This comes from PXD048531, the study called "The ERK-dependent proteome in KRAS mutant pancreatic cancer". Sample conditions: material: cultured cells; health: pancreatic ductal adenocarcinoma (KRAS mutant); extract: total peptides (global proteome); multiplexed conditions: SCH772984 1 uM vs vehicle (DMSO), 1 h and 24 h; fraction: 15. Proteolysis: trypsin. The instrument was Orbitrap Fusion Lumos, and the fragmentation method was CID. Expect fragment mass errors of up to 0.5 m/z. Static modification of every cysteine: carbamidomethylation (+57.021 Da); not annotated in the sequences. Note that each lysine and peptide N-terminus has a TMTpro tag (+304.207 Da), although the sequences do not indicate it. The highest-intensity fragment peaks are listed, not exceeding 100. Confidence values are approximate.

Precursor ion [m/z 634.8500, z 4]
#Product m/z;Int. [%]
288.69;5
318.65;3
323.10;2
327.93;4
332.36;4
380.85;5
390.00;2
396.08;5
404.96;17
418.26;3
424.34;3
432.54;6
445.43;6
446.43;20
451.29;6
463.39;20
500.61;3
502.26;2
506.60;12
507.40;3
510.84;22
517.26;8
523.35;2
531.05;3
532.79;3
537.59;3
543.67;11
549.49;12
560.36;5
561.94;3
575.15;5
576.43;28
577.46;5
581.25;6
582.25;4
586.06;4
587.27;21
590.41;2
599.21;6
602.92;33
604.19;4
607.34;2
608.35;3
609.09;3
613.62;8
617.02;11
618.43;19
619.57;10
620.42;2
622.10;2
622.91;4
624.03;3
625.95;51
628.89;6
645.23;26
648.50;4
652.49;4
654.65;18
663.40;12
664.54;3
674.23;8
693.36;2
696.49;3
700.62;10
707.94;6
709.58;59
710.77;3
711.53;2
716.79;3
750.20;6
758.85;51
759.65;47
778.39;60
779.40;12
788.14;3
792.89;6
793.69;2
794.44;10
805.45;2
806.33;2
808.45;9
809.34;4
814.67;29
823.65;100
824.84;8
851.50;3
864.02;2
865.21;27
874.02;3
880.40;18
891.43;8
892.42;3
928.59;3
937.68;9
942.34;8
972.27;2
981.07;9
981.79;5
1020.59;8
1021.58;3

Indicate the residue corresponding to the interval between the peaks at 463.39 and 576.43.
The gap equals 113.04 and corresponds to leucine or isoleucine (L/I), which has a residue mass of 113.08.

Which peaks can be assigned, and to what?
823.65,y14^2
778.39,b5
709.58,y12^2
758.85,y13^2
814.67,y14-18^2
576.43,b3
865.21,b13^2
645.23,y11^2
587.27,y15^3
463.39,b2
880.40,y15^2
654.65,y17^3 or y5
404.96,y7^2
663.40,b4
506.60,y13^3
779.40,b5 iso1
549.49,y14^3
700.62,y12-18^2
808.45,y7
937.68,y16^2
981.07,y17^2
891.43,b6
942.34,b15^2
517.26,y4
1020.59,b7
577.46,b3 iso1
809.34,y7 iso1
892.42,b6 iso1
1021.58,b7 iso1
664.54,b4 iso1

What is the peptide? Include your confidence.
SAISDIEVENRPLPGHTQLR - 0.99

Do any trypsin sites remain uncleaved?
Zero.

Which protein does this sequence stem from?
Valine--tRNA ligase, mitochondrial (VARS2, Q5ST30), residues 285 to 304.

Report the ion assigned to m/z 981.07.
The peak at m/z 981.07 belongs to y17^2, i.e. the last 17 residues (SDIEVENRPLPGHTQLR), charge 2+.